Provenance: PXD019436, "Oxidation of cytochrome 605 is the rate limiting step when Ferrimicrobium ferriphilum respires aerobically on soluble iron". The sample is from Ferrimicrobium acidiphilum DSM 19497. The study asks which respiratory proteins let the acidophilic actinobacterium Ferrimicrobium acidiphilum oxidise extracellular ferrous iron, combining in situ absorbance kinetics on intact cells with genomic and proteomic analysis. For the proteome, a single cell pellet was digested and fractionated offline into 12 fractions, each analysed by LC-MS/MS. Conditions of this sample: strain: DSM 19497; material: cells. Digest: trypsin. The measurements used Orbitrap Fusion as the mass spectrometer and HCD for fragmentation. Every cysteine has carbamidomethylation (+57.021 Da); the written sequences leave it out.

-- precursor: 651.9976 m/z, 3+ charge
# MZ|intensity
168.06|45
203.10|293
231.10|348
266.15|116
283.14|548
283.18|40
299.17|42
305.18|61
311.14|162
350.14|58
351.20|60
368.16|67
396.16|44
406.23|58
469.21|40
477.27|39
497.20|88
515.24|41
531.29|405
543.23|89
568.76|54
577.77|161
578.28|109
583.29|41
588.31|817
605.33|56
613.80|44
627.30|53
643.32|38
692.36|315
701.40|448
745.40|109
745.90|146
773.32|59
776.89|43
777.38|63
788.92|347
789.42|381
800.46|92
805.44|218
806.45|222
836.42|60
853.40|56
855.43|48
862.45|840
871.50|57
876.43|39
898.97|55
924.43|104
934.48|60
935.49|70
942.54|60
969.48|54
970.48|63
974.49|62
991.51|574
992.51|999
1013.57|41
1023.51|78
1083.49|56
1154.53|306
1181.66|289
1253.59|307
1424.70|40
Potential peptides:
1) TEFSGGGHPAAAAVIGPTTGR, 0.99
Modifications: none; Formula: C84H132N26O28; Bond coverage: 11 of 20; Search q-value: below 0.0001; From protein: Lipoprotein LpqB (FEAC_19450, A0A0D8FST7); Position in protein: 245-265
Fragment assignments: y5 = 531.29; y5^2+ = 266.15; y6 = 588.31; y7 = 701.40; y7^2+ = 351.20; y8 = 800.46; y9 = 871.50; y10 = 942.54; y11 = 1013.57; y13 = 1181.66; y17^2+ = 745.40; y18^2+ = 788.92; y19^2+ = 862.45; b2 = 231.10; b8 = 773.32; b12 = 1083.49; b13 = 1154.53; b13^2+ = 577.77; b14 = 1253.59; b14^2+ = 627.30; b13-H2O^2+ = 568.76; a2 = 203.10; y17^2+ iso1 = 745.90; y18^2+ iso1 = 789.42